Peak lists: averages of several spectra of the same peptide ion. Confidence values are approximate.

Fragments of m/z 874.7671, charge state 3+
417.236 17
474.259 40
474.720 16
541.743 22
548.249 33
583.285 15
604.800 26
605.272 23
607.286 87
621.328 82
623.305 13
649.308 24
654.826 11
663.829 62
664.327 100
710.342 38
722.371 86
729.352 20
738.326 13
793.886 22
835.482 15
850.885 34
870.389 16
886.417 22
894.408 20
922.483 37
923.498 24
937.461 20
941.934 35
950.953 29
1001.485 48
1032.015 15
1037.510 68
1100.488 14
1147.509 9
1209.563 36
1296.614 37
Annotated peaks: 417.236 [y3]; 474.259 [y4]; 621.328 [y5]; 722.371 [y6]; 922.483 [y8]; 1037.510 [y9]; 583.285 [y10++]; 1296.614 [y11]; 623.305 [b6]; 738.326 [b7]; 1100.488 [b10]; 607.286 [b11++]; 663.829 [b12++]; 729.352 [b13++]; 850.885 [b15++]; 894.408 [b16++]; 950.953 [b17++]; 1001.485 [b18++]; 541.743 [b10-H2O++]; 654.826 [b12-H2O++]; 941.934 [b17-H2O++]; 710.342 [a7]; 664.327 [b12++ iso1]; 923.498 [y8 iso1]
Assignment: THSSPLDFSQLIMQDSITFGLER [99%]
Formula: C115H180N30O38S | Monoisotopic mass: 2621.2796 Da | Intensity explained: 77% | Cleavages seen: 13 of 22 | Order not shown by the fragments: T1-L6, F8-Q10, L21-R23

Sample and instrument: Origin (species): Zea mays. Tandem mass spectra were obtained by CID.